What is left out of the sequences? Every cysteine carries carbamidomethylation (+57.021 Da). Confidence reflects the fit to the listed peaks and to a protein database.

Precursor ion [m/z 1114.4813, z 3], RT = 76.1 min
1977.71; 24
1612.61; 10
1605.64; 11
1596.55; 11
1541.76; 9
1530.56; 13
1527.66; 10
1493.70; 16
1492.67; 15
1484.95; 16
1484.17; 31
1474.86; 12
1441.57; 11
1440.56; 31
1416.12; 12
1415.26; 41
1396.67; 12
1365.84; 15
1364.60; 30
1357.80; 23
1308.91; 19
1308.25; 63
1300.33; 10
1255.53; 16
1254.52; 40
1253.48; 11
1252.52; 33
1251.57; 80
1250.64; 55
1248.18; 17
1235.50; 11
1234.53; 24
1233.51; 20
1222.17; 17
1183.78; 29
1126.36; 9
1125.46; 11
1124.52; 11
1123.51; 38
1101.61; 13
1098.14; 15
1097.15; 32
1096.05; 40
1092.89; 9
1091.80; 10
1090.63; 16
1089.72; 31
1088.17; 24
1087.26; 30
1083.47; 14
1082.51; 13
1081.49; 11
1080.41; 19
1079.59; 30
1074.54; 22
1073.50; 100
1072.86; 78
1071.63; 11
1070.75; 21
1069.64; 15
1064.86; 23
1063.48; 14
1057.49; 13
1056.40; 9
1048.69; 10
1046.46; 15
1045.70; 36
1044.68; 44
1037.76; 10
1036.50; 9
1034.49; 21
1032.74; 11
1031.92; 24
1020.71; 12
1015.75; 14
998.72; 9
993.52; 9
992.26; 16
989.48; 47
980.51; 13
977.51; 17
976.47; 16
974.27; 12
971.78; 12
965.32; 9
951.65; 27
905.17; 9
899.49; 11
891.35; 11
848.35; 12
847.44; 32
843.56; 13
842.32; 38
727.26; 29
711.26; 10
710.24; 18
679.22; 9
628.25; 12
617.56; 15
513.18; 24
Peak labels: 513.18 = b5+ | 628.25 = b6+ | 727.26 = b7+ | 842.32 = b8+ | 847.44 = y7+ | 848.35 = y7+ isotope | 951.65 = y16++ | 976.47 = y8+ | 980.51 = b19-H2O++ | 989.48 = b19++ | 1044.68 = y18++ | 1123.51 = y9+ | 1124.52 = y9+ isotope | 1183.78 = b22++ | 1222.17 = y21++ | 1233.51 = y10-H2O+ | 1234.53 = y10-NH3+ | 1235.50 = y10-NH3+ isotope | 1248.18 = b23++ | 1250.64 = y22++ | 1251.57 = y10+ | 1252.52 = y10+ isotope | 1254.52 = b12+ | 1255.53 = b12+ isotope | 1308.25 = y23++ | 1357.80 = y24++ | 1364.60 = y11+ | 1415.26 = y25++ | 1440.56 = b14+ | 1441.57 = b14+ isotope | 1484.17 = b27++ | 1527.66 = y12+ | 1541.76 = b28++ | 1605.64 = b29++ or y29-H2O++ | 1612.61 = b16+ | 1977.71 = b19+
Match: LNEGVDVDGPEEGEGDSDYIQFEDEDIDKI 0.99
PTMs: none
Chemical formula: C141H209N33O61
Theoretical neutral mass: 3340.4267 Da
Error: -1.4 ppm
Intensity explained: 46%
Bond coverage: 16 of 29
Neutral mass: 3340.422 Da

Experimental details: Proteolysis was carried out with trypsin. Fragment ions were generated by CID. The fragment scans are low resolution (about ±0.5 m/z).